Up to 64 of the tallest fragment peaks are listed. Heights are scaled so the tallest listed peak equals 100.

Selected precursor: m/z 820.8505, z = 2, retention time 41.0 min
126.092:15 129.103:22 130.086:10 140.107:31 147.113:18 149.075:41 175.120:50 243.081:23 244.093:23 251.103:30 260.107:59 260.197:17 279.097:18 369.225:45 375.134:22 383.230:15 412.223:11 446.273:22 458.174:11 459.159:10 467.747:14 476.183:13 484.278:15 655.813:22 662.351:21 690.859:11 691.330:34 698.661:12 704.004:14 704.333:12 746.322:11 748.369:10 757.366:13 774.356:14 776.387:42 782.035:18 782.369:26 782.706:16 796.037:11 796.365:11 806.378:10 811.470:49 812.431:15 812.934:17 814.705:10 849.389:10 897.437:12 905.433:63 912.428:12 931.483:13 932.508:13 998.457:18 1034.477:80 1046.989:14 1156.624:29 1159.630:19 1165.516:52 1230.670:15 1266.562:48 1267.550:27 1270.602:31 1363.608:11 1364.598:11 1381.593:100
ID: MQDTMEENSESALR
How sure: high
Alternative assignments: none found
PTMs: none
Elemental formula: C63H105N19O28S2
Calculated monoisotopic mass: 1639.6818 Da
Precursor mass error: +2.8 ppm
Intensity explained: 43%
Cleavages seen: 9 of 13
From protein: Tyrosine-protein phosphatase non-receptor type 2 (PTPN2, P17706)
Protein's organism: Homo sapiens
Residues the ladder does not order: M1-Q2, S9-E10, S11-L13
Peak assignments: 175.120 (y1+); 243.081 (b2-NH3+); 244.093 (internal QD); 260.107 (b2+); 375.134 (b3+); 446.273 (y4+); 458.174 (b4-H2O+); 459.159 (b4-NH3+); 476.183 (b4+); 662.351 (y6+); 746.322 (y13-H2O++); 776.387 (y7+); 905.433 (y8+); 1034.477 (y9+); 1165.516 (y10+); 1266.562 (y11+); 1381.593 (y12+)

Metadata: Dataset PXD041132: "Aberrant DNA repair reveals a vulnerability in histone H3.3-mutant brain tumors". The analysed material came from Homo sapiens. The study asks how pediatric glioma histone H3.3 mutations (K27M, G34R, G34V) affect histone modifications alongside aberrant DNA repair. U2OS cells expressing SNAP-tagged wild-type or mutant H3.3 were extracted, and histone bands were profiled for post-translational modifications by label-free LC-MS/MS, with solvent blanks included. Experimental condition: strain: U2OS; material: cells (histone gel bands from total extract). Proteins were cut into peptides with trypsin. Instrument and fragmentation method: Q Exactive HF, HCD.